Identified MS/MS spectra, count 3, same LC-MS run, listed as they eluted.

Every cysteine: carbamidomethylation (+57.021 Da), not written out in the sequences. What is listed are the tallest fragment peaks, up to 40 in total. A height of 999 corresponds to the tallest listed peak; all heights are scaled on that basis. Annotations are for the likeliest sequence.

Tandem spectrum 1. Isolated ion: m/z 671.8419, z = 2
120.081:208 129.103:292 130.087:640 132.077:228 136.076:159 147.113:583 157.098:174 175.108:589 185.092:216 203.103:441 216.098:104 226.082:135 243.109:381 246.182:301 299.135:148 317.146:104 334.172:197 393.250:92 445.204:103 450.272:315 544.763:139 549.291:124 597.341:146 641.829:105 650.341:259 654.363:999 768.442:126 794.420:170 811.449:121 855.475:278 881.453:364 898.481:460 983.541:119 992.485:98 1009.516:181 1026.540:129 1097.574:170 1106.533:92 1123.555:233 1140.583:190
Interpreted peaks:
- y1+, 147.113
- y2+, 246.182
- y3+, 393.250
- y4+, 450.272
- y5+, 597.341
- y6+, 654.363
- y7+, 811.449
- y8+, 898.481
- y9+, 1026.540
- y10+, 1140.583
- b2+, 203.103
- b3+, 317.146
- b4+, 445.204
- y1-H2O+, 129.103
- y1-NH3+, 130.087
- y7-NH3+, 794.420
- y8-NH3+, 881.453
- y9-NH3+, 1009.516
- y10-NH3+, 1123.555
- b2-H2O+, 185.092
- b3-H2O+, 299.135
- a2+, 175.108
- int TN, 216.098
- int NQ, 243.109
- imm(F), 120.081
Top candidate: TTNQSR(cit)GFGFVK (0.99)
Modifications: citrullination on R6
Elemental formula: C59H91N17O19
Calculated mass: 1341.6677 Da
Share of listed intensity explained: 76%
Organism: Homo sapiens

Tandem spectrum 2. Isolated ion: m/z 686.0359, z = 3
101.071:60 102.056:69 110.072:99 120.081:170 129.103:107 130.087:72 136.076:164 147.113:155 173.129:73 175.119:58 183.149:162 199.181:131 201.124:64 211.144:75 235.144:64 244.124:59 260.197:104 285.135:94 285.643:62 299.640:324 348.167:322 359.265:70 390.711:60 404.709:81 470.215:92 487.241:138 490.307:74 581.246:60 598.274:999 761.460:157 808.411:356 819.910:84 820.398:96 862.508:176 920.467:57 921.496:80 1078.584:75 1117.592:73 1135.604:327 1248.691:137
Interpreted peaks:
- y1+, 147.113
- y2+, 260.197
- y3+, 359.265
- y4+, 490.307
- y7+, 761.460
- y8+, 862.508
- y10+, 1078.584
- y11+, 1135.604
- y12+, 1248.691
- b2+, 285.135
- b4+, 470.215
- b5+, 598.274
- b5++, 299.640
- b6++, 348.167
- b7+, 808.411
- b7++, 404.709
- b8+, 921.496
- y1-H2O+, 129.103
- y1-NH3+, 130.087
- y11-H2O+, 1117.592
- b5-NH3+, 581.246
- int PL-CO, 183.149
- int PL, 211.144
- imm(Q), 101.071
- imm(E), 102.056
- imm(H), 110.072
- imm(F), 120.081
Top candidate: HFANQPLIGSETGTLMVLK (0.99)
Modifications: none
Elemental formula: C92H150N24O27S
Calculated mass: 2055.0823 Da
Share of listed intensity explained: 80%
Organism: Homo sapiens

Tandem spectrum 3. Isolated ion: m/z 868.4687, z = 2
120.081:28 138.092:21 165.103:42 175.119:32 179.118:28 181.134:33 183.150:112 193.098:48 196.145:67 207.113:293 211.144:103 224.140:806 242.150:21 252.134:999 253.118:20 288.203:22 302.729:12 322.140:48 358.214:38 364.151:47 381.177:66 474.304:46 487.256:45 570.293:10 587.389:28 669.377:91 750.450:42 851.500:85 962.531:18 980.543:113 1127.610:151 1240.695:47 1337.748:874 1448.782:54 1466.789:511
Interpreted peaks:
- y1+, 175.119
- y2+, 288.203
- y4+, 474.304
- y5+, 587.389
- y6+, 750.450
- y7+, 851.500
- y8+, 980.543
- y9+, 1127.610
- y10+, 1240.695
- y11+, 1337.748
- y11++, 669.377
- y12+, 1466.789
- y8-H2O+, 962.531
- y12-H2O+, 1448.782
- b2-H2O+, 252.134
- b2-NH3+, 253.118
- b3-H2O+, 381.177
- a2+, 242.150
- int PL-CO, 183.150
- int PL, 211.144
- int PLF, 358.214
- int EPLF, 487.256
- imm(F), 120.081
Top candidate: (ac)-NLEPLFETYLSVLR (0.99)
Modifications: acetylation on the N-terminus
Elemental formula: C81H126N18O24
Calculated mass: 1734.9192 Da
Share of listed intensity explained: 71%
Organism: Homo sapiens

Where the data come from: Origin (species): Homo sapiens. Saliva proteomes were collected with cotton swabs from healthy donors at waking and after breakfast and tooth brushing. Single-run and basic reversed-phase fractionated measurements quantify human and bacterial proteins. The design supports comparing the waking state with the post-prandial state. Sample conditions: material: saliva; clinical group: healthy; fraction: 3. The enzyme used for digestion was trypsin. Ion dissociation was performed by HCD.